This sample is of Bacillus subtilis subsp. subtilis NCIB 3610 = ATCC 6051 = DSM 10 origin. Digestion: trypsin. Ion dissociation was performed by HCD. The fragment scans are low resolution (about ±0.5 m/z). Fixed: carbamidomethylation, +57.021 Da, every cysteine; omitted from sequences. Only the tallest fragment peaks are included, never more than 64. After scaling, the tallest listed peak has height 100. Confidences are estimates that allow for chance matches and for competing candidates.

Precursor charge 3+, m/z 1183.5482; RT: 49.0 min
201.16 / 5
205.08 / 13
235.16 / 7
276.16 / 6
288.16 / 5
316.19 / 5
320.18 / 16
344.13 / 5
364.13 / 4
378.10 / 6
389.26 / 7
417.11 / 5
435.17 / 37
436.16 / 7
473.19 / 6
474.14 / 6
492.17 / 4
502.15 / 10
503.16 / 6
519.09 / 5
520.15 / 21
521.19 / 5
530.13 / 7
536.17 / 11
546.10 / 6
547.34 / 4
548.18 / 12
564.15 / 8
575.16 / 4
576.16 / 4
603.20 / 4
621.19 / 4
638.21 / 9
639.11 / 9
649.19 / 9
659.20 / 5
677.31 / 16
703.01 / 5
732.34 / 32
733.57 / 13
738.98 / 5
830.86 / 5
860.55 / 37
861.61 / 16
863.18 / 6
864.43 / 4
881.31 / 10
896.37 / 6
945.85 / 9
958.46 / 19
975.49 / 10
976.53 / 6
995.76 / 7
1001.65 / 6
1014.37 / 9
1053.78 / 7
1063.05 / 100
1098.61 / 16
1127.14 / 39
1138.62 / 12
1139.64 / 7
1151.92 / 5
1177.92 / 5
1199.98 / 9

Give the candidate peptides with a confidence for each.
GFDDIEWGDDFGAPHETAIAEHYDKPVFITR, almost certain

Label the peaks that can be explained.
276.16: y(2) | 389.26: y(3) | 536.17: y(4) | 732.34: y(6) | 860.55: y(7) | 975.49: y(8) | 1138.62: y(9) | 881.31: y(15)^2 | 1014.37: y(17)^2 | 1063.05: y(18)^2 | 1199.98: y(21)^2 | 205.08: b(2) | 320.18: b(3) | 435.17: b(4) | 548.18: b(5) | 677.31: b(6) | 417.11: b(4)-H2O | 530.13: b(5)-H2O | 659.20: b(6)-H2O | 520.15: a(5) | 649.19: a(6) or b(11)^2 | 945.85: b(17)^2 or y(16)^2 | 958.46: y(25)^3 or y(8)-NH3 | 436.16: b(4) 13C | 861.61: y(7) 13C | 976.53: y(8) 13C | 1139.64: y(9) 13C